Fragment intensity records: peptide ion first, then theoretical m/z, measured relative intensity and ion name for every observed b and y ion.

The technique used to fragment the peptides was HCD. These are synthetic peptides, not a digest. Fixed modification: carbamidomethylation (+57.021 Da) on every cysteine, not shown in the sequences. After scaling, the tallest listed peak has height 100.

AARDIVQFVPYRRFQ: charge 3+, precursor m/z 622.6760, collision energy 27
143.081 17 b2
147.076 43 y1
299.183 24 b3
377.714 55 b7(2+)
414.210 33 b4
433.735 29 y6(2+)
451.248 95 b8(2+)
556.804 19 y8(2+)
620.833 19 y9(2+)
626.362 34 b6
670.367 61 y10(2+)
708.891 20 b12(2+)
726.909 56 y11(2+)
754.421 84 b7
784.423 100 y12(2+)
866.463 26 y6
901.489 98 b8
1000.557 35 b9

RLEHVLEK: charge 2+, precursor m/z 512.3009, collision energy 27
147.113 66 y1
276.155 74 y2
318.185 18 b5(2+)
374.727 27 b6(2+)
377.708 13 y6(2+)
389.239 41 y3
399.235 12 b3
439.248 100 b7(2+)
536.294 44 b4
635.362 73 b5
748.446 93 b6
877.489 95 b7

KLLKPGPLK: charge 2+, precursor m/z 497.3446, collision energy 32
147.113 16 y1
242.186 16 b2
260.197 2 y2
319.223 1 b6(2+)
355.270 11 b3
357.250 7 y3
367.750 1 b7(2+)
376.755 1 y7(2+)
414.271 6 y4
424.292 2 b8(2+)
433.297 10 y8(2+)
483.365 10 b4
511.324 100 y5
580.418 1 b5
637.440 2 b6
639.419 23 y6
734.492 4 b7
752.503 55 y7
847.576 10 b8
865.587 41 y8

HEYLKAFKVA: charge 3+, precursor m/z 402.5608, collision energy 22
189.123 20 y2
267.109 28 b2
268.166 25 y5(2+)
317.218 13 y3
332.213 15 y6(2+)
336.179 9 b5(2+)
371.698 28 b6(2+)
430.172 49 b3
445.232 8 b7(2+)
464.287 31 y4
470.287 9 y8(2+)
509.279 100 b8(2+)
534.808 22 y9(2+)
535.324 86 y5
543.256 84 b4
558.814 62 b9(2+)
663.419 11 y6
671.351 15 b5
742.388 3 b6
889.457 4 b7

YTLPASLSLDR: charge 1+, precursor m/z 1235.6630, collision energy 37
175.119 100 y1
265.118 12 b2
403.230 10 y3
490.262 10 y4
603.346 9 y5
858.468 20 y8

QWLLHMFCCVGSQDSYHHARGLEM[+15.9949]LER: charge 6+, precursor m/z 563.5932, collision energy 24
175.119 1 y1
315.145 1 b2
409.880 1 y10(3+)
428.229 1 b3
478.744 3 b7(2+)
509.921 1 y12(3+)
510.269 2 y8(2+)
538.932 4 y13(3+)
545.787 2 y9(2+)
558.760 15 b8(2+)
577.274 12 y14(3+)
619.960 11 y15(3+)
638.775 13 b9(2+)
648.971 22 y16(3+)
667.978 100 y17(3+)
682.846 2 y11(2+)
701.001 4 y18(3+)
807.894 2 y13(2+)
865.407 2 y14(2+)
929.437 1 y15(2+)
956.481 1 b7

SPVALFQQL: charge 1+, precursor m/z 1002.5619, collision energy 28
132.102 1 y1
185.092 3 b2
260.160 21 y2
284.160 19 b3
355.198 80 b4
388.219 15 y3
468.282 100 b5
535.287 15 y4
615.350 60 b6
648.372 9 y5
719.409 8 y6
743.409 39 b7
818.477 1 y7
871.467 28 b8
915.530 2 y8

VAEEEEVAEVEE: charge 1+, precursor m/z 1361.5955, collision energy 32
148.060 5 y1
171.113 26 b2
277.103 8 y2
300.155 60 b3
429.198 62 b4
558.241 65 b5
687.283 100 b6
786.352 32 b7
857.389 23 b8
986.431 12 b9

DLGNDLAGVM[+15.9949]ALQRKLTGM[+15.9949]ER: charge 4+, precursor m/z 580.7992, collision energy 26
229.118 15 b2
286.140 2 b3
400.183 3 b4
515.210 1 b5
522.281 1 y13(3+)
541.289 7 y14(3+)
564.968 14 y15(3+)
602.662 8 y16(3+)
609.266 2 y5
641.005 12 y17(3+)
659.867 2 y11(2+)
679.019 10 y18(3+)
698.026 100 y19(3+)
733.384 5 y12(2+)
811.429 9 y14(2+)
846.948 15 y15(2+)
903.490 2 y16(2+)

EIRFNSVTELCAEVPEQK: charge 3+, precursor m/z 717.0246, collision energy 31
147.113 15 y1
243.134 3 b2
275.171 13 y2
365.193 4 y6(2+)
480.726 8 y8(2+)
501.267 100 y4
538.772 9 b9(2+)
546.303 2 b4
595.314 3 b10(2+)
600.335 18 y5
729.378 21 y6
747.378 15 b6
800.415 28 y7
846.447 23 b7
947.495 23 b8
960.445 24 y8
1073.530 8 y9
1076.537 47 b9
1189.621 15 b10

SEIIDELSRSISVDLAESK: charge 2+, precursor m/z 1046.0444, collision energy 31
147.113 24 y1
217.082 24 b2
234.145 100 y2
330.166 40 b3
363.187 41 y3
434.225 48 y4
443.250 6 b4
547.309 73 y5
662.336 40 y6
687.320 12 b6
761.404 12 y7
767.410 50 y14(2+)
772.894 17 b14(2+)
824.923 12 y15(2+)
829.436 13 b15(2+)
848.436 37 y8
864.954 4 b16(2+)
881.465 6 y16(2+)
938.007 31 y17(2+)
1043.537 14 b9
1048.552 6 y10
1130.569 11 b10
1243.653 28 b11
1291.685 7 y12
1330.685 7 b12
1429.753 25 b13
1544.780 46 b14
1657.864 5 b15
1728.901 5 b16
1857.944 12 b17